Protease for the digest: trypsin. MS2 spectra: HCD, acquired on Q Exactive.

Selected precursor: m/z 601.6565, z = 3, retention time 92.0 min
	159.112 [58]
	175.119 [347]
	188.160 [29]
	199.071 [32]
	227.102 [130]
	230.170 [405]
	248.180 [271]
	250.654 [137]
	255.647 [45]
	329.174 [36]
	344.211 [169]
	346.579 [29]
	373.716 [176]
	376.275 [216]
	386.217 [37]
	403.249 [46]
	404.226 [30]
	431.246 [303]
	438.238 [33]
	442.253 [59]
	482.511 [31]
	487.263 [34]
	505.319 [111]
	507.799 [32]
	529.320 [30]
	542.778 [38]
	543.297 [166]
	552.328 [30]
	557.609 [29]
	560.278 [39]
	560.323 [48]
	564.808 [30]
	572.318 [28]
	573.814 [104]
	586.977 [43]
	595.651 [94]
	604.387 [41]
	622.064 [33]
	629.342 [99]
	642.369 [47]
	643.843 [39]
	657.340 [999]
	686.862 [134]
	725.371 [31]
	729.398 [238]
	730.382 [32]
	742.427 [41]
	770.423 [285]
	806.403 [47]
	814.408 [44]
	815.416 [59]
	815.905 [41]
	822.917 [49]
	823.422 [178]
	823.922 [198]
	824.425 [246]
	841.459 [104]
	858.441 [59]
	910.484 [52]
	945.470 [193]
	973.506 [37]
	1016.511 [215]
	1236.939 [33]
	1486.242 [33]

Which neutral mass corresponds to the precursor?
It is 1801.948 Da, since (m/z − 1.00728) × 3 gives that value.

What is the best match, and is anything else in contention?
1. [TMT6plex]-NSPELASESVTQRR	0.99

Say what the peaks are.
b_4 = 657.340, intact tag = 230.170, y_1 = 175.119, b_2 = 431.246, b_5 = 770.423, y_6-NH3 = 729.398, y_9-NH3 = 1016.511, y_8-NH3 = 945.470, y_6++ = 373.716, b_1 = 344.211, y_4-NH3 = 543.297, y_12++ = 686.862, internal PE = 227.102, y_10++ = 573.814, b_6 = 841.459, a_4 = 629.342, precursor-H2O+++ = 595.651, y_3-NH3 = 442.253, y_7-NH3 = 858.441, b_7-H2O = 910.484, y_4 = 560.323, y_5-NH3 = 642.369, a_2 = 403.249, a_5 = 742.427, internal TQR = 386.217, y_7++ = 438.238, y_13++ = 730.382, y_10-H2O++ = 564.808

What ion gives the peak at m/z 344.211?
Ion b_1 is the peak at m/z 344.211: the first residue (N), charge 1+.

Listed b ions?
b1, b2, b4, b5 and b6.

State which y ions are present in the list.
y1, y4, y6, y7, y10, y12 and y13.

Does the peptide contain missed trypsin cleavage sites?
The missed-cleavage count is 1, with no cut after R13.